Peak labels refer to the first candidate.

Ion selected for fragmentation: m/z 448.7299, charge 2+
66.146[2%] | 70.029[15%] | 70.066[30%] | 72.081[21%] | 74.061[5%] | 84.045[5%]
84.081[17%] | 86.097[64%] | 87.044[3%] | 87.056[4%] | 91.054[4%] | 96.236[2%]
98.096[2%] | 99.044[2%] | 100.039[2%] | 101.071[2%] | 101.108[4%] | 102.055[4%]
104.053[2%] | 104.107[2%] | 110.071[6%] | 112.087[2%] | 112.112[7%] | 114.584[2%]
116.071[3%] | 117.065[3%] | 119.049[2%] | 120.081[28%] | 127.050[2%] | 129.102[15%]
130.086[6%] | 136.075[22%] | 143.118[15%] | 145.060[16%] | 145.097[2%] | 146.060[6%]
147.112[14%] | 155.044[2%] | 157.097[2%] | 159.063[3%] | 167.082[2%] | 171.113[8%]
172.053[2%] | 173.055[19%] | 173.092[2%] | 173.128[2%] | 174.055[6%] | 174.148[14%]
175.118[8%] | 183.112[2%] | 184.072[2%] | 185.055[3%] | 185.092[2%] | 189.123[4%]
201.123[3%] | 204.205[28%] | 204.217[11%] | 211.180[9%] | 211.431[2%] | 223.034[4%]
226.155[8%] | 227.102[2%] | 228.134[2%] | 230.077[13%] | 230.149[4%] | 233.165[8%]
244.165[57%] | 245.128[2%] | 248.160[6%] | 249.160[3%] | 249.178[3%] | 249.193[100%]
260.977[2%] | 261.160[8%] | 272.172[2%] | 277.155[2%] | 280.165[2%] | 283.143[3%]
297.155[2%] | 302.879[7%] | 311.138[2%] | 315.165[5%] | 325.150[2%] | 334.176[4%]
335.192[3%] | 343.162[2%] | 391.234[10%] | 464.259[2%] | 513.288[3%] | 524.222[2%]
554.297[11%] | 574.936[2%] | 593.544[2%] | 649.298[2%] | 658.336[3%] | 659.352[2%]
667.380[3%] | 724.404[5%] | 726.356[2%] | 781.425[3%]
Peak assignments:
y1 147.112
y2 244.165
y3 391.234
y4 554.297
y5 667.380
y6 724.404
y7 781.425
b2 173.055
b3 230.077
b4 343.162
y1-H2O 129.102
y1-NH3 130.086
y2-H2O 226.155
b2-H2O 155.044
b4-H2O 325.150
a2 145.060
a4 315.165
int. GGL 228.134
int. GLY 334.176
imm. P 70.066
imm. K-NH3 84.081
imm. L/I 86.097
imm. K 101.108
imm. F 120.081
imm. Y 136.075
Match: N[+0.9840]GGLYFPK (high)
Modifications: deamidation on N1; Elemental formula: C43H61N9O12; Backbone bonds with an ion: 7 of 7; Order not fixed by the main ion series: none

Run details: Source organism: Mus musculus. Sample conditions: genotype: wild type; treatment: IgG control pull-down. Enzymatic digestion was performed using trypsin. Fragmentation by HCD; spectra measured on Q Exactive.